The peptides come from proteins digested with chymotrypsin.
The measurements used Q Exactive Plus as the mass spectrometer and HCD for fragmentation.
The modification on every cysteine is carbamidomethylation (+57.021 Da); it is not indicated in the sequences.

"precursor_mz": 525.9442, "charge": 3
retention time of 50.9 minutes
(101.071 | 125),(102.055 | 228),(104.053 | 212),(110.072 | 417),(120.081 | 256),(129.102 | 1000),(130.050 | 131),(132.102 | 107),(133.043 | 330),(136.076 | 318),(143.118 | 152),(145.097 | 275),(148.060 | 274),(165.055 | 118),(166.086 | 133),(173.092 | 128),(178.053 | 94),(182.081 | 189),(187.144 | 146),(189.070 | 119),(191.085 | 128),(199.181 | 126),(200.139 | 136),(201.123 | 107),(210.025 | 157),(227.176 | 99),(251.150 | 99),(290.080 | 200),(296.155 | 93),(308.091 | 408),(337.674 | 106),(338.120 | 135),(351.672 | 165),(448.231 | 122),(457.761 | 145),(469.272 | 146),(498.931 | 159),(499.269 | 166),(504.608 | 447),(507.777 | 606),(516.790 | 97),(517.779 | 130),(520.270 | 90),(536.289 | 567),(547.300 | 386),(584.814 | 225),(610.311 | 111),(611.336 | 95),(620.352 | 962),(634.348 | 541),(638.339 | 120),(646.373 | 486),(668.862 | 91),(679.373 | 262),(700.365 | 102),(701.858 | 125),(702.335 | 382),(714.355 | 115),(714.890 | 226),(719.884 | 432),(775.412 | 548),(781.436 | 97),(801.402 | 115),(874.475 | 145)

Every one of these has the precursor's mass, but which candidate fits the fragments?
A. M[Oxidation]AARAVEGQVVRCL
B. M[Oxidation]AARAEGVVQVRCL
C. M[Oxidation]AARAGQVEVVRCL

Candidate C: M[Oxidation]AARAGQVEVVRCL. Match counts for b and y ions: 6 for A, 5 for B and 11 for C.

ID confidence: 90%
Peak labels: 132.102 -> y1 +L | 448.231 -> y3 +RC | 547.300 -> y4 +V | 646.373 -> y5 +V | 775.412 -> y6 +E | 874.475 -> y7 +V | 679.373 -> y12++ | 714.890 -> y13++ +A | 702.335 -> b7 | 351.672 -> b7++ | 801.402 -> b8 +V | 638.339 -> b7-CH4SO | 714.355 -> b13-NH3++ | 191.085 -> a2 | 504.608 -> prec-CH4SO+++ | 520.270 -> prec-NH3+++ | 101.071 -> immonium Q | 102.055 -> immonium E | 104.053 -> immonium M | 133.043 -> immonium C(cam)